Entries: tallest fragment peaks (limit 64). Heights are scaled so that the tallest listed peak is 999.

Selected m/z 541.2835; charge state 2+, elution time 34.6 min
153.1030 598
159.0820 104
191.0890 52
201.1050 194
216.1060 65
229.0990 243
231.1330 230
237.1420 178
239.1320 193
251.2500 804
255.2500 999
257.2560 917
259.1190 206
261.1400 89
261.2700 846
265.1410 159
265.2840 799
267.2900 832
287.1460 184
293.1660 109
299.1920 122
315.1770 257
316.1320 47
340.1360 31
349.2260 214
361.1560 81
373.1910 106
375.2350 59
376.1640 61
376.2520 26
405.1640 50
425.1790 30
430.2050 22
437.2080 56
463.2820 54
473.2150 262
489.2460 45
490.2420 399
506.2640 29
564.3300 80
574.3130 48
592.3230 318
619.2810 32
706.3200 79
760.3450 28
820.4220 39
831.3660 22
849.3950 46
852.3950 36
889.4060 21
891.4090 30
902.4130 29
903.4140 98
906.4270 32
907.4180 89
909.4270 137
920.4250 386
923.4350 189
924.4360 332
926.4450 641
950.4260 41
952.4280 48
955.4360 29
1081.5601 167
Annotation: 376.1640 is y3-NH3, 376.2520 is b1, 463.2820 is b2, 473.2150 is y4-NH3, 490.2420 is y4, 564.3300 is a3, 574.3130 is b3-H2O, 592.3230 is b3, 619.2810 is y5, 706.3200 is y6, 820.4220 is b5, 1081.5601 is p
Match: [+304.2071]-ASEPMSR, fairly high
Modified residues: a TMTpro tag on the N-terminus | Error: -3.1 ppm | Share of listed intensity explained: 12% | Cleavages seen: 4 of 6 | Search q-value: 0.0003 | Precursor neutral mass: 1080.552 Da

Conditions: Species: Cricetulus griseus. Experimental condition: run type: fraction series; strain: CHO-K1 GS; material: cells; extract: tryptic peptides, high pH reversed-phase fraction; fraction: fraction 1. The peptides come from proteins digested with trypsin. Instrument | timsTOF Pro.